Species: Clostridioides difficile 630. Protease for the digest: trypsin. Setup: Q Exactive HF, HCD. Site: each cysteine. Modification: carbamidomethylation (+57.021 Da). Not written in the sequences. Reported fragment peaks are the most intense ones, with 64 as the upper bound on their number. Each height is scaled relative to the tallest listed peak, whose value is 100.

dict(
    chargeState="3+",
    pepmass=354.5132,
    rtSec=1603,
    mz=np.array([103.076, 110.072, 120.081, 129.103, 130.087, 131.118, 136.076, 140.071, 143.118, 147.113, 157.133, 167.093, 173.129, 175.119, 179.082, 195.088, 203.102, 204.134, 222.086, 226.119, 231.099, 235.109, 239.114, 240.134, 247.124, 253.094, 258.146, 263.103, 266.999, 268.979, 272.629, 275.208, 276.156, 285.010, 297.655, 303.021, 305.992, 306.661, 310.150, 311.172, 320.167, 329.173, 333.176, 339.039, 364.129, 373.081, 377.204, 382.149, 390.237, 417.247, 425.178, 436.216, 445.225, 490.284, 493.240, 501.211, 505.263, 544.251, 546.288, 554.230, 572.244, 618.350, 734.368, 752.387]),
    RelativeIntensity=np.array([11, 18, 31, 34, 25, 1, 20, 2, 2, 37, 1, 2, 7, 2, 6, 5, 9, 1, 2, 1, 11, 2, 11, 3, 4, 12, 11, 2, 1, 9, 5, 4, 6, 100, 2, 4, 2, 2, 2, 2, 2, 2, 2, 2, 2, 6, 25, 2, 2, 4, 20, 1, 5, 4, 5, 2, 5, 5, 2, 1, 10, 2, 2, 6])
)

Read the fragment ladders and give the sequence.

The neutral mass is 1060.518 Da for the 3+ precursor at m/z 354.5132.

y ladder, read from the C-terminal end, beginning with water plus a proton (19.018):
y1 147.113: +128.095 = K
y2 276.156: +129.043 = E
y3 377.204: +101.048 = T
y4 490.284: +113.080 = L/I
y6 752.387: +262.103 = possibly D + F
From the last y ion to the intact peptide (MH+): 309.14 = a gap that this step does not resolve

b series | from N-terminus | start H+ (1.007):
b 310.150: +309.143 = a gap that this step does not resolve
b 425.178: +115.028 = D
b 572.244: +147.066 = F

Reading, N- to C-terminus: <gap 309.143>DFLTEK (unresolved stretches are given as masses). Leu and Ile weigh the same, so both are written L.

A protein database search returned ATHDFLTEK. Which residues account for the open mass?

309.143 = ATH (calculated 309.144)
The whole peptide comes to 1060.519 Da, against 1060.518 measured.

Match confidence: 99%
Identified fragments: 147.113 y1; 276.156 y2; 377.204 y3; 490.284 y4; 752.387 y6; 445.225 y7²⁺; 310.150 b3; 425.178 b4; 572.244 b5; 129.103 y1-H2O; 130.087 y1-NH3; 258.146 y2-H2O; 734.368 y6-H2O; 436.216 y7-H2O²⁺; 544.251 a5; 501.211 int(THDF); 110.072 immonium H; 120.081 immonium F